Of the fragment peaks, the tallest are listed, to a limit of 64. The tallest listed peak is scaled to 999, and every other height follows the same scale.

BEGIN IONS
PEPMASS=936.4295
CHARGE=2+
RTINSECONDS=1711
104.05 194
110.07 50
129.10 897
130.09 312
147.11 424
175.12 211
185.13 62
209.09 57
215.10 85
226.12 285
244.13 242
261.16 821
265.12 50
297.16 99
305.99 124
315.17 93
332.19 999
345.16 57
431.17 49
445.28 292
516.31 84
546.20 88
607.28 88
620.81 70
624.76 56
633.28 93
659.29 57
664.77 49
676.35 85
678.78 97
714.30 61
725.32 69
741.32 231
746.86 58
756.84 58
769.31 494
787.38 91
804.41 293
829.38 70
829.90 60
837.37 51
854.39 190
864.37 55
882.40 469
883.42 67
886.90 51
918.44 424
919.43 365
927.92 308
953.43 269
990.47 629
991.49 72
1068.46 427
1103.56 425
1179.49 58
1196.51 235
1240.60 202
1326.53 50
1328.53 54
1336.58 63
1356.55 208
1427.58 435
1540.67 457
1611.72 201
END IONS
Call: VDESSNHLADQC(+57.02)AIANK, probability 0.99
Modified residues: carbamidomethylation on C12 | Intensity explained: 81% | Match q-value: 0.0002
Peaks accounted for: {"H immonium": 110.07, "y1-H2O": 129.10, "y1-NH3": 130.09, "y1": 147.11, "int. LA": 185.13, "b2": 215.10, "y2-NH3": 244.13, "y2": 261.16, "y3-NH3": 315.17, "y3": 332.19, "int. C(+57.02)AI": 345.16, "b4": 431.17, "y4": 445.28, "y5": 516.31, "y11(2+)": 620.81, "y6": 676.35, "b12(2+)": 678.78, "b13(2+)": 714.30, "a7": 741.32, "b7": 769.31, "y7-NH3": 787.38, "y7": 804.41, "y15(2+)": 829.38, "b16-H2O(2+)": 854.39, "b8": 882.40, "y16(2+)": 886.90, "y8": 919.43, "p-NH3(2+)": 927.92, "b9": 953.43, "y9": 990.47, "b10": 1068.46, "y10": 1103.56, "b11-NH3": 1179.49, "b11": 1196.51, "y11": 1240.60, "b12": 1356.55, "b13": 1427.58, "b14": 1540.67, "b15": 1611.72}

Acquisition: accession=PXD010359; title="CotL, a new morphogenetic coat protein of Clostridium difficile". Biological source: Clostridioides difficile 630. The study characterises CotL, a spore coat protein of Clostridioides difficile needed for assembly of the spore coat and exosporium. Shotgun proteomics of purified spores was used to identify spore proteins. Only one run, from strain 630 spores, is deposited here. The protease here was trypsin. For these measurements the instrument was Q Exactive HF and fragmentation was done by HCD.